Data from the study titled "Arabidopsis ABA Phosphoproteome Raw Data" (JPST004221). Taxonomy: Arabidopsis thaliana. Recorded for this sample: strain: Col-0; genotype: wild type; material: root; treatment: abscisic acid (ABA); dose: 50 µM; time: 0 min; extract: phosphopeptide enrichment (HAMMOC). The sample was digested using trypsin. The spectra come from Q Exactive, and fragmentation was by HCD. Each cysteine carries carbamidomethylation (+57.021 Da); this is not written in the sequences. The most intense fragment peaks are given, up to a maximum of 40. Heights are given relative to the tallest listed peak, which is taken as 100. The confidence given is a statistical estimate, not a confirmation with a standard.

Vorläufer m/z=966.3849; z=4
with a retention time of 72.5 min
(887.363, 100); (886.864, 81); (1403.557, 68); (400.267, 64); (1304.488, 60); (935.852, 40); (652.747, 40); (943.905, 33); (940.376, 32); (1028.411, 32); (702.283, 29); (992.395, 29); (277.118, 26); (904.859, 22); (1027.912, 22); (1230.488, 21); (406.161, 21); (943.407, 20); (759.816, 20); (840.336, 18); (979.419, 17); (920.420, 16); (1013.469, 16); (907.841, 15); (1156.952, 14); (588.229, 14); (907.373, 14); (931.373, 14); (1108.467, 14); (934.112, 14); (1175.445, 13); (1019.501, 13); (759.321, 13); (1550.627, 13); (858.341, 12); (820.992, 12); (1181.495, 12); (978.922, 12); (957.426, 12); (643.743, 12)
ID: SDEVRDDNEDEVFEEAIGS(+79.97)ENDEQEEEEDPKR, high, 90%
Modified residues: phosphorylation on S19 | Chemical formula: C151H229N42O75P | Calculated monoisotopic mass: 3861.5134 Da | Error: -0.8 ppm | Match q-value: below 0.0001 | Protein match: Translocase of chloroplast 132, chloroplastic (TOC132, Q9SLF3) | Position in protein: 36-67 | Precursor neutral mass: 3861.510 Da
Fragment assignments:
(887.363, 100) [y15-H3PO4²⁺ 13C]; (886.864, 81) [y15-H3PO4²⁺]; (1403.557, 68) [b12]; (400.267, 64) [y3]; (1304.488, 60) [b11]; (935.852, 40) [y15²⁺]; (652.747, 40) [b11²⁺]; (943.905, 33) [y16-H3PO4²⁺ 13C]; (940.376, 32) [b16²⁺]; (1028.411, 32) [y17²⁺ 13C]; (702.283, 29) [b12²⁺]; (992.395, 29) [y16²⁺]; (277.118, 26) [int. FE]; (904.859, 22) [b15²⁺]; (1027.912, 22) [y17²⁺]; (1230.488, 21) [?]; (406.161, 21) [int. FEE]; (943.407, 20) [y16-H3PO4²⁺]; (759.816, 20) [y12²⁺ 13C]; (840.336, 18) [b14²⁺]; (979.419, 17) [y17-H3PO4²⁺ 13C]; (920.420, 16) [?]; (1013.469, 16) [?]; (907.841, 15) [?]; (1156.952, 14) [y19²⁺]; (588.229, 14) [b10²⁺]; (907.373, 14) [?]; (931.373, 14) [b8]; (1108.467, 14) [?]; (934.112, 14) [?]; (1175.445, 13) [b10]; (1019.501, 13) [?]; (759.321, 13) [y12²⁺]; (1550.627, 13) [b13]; (858.341, 12) [?]; (820.992, 12) [?]; (1181.495, 12) [?]; (978.922, 12) [y17-H3PO4²⁺]; (957.426, 12) [?]; (643.743, 12) [b11-H2O²⁺]